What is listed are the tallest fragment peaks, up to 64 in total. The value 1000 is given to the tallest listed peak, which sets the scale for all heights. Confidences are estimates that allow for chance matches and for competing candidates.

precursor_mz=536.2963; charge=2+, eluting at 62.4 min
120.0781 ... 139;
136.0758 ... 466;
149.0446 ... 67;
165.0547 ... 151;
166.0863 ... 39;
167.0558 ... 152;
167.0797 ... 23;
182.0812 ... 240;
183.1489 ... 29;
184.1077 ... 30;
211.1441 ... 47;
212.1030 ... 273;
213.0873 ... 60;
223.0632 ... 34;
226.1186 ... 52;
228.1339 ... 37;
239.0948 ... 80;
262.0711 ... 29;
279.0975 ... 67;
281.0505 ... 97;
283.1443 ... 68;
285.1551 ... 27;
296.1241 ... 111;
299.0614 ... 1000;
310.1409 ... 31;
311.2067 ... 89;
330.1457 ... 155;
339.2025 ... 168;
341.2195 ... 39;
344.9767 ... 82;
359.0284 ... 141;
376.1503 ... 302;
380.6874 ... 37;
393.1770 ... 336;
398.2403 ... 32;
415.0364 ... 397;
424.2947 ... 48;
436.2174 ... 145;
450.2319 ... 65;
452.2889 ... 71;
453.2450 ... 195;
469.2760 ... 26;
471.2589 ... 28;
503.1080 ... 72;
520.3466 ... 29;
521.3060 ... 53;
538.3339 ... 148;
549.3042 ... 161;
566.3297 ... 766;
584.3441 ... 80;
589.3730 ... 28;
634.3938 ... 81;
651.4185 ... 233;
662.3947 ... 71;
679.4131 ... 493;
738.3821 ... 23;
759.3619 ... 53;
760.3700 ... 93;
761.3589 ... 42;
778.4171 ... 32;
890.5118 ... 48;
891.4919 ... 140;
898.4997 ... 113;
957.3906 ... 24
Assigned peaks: y1 +Y = 182.0812 | y2 +N = 296.1241 | y3 +P = 393.1770 | b2 +IP = 211.1441 | b4 +AG = 339.2025 | b5 +I = 452.2889 | b6 +N = 566.3297 | b7 +I = 679.4131 | b9 +PN = 890.5118 | y2-NH3 = 279.0975 | y3-NH3 = 376.1503 | b6-NH3 = 549.3042 | a2 = 183.1489 | a4 = 311.2067 | a5 = 424.2947 | a6 = 538.3339 | a7 = 651.4185 | int(PAG) = 226.1186 | int(GIN) = 285.1551 | int(INI) = 341.2195 | int(GINI) = 398.2403 | int(PAGIN) = 453.2450 | imm(Y) = 136.0758
Sequence: IPAGINIPNY
Chance of being right: 0.99
Modified residues: none | Chemical formula: C50H78N12O14 | Theoretical neutral mass: 1070.5760 Da | Precursor mass error: +1.9 ppm | Cleavages seen: 7 of 9 | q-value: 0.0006 | Protein match: Dipeptidyl peptidase 3 (DPP3, Q9NY33) | Observed mass: 1070.578 Da | Residues whose order the peaks leave open: I1-P2, A3-G4

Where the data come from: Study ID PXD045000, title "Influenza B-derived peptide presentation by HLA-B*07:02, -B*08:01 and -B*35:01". The sample was obtained from Homo sapiens. Sample conditions: strain: C1R.B*35:01; material: B-lymphoblastoid cells; genotype: transfected with HLA-B*35:01; treatment: uninfected; extract: HLA class I peptides immunopurified with W6/32 antibody; fraction: pool 1. The workflow contained no protease digestion step. Measured on Q Exactive.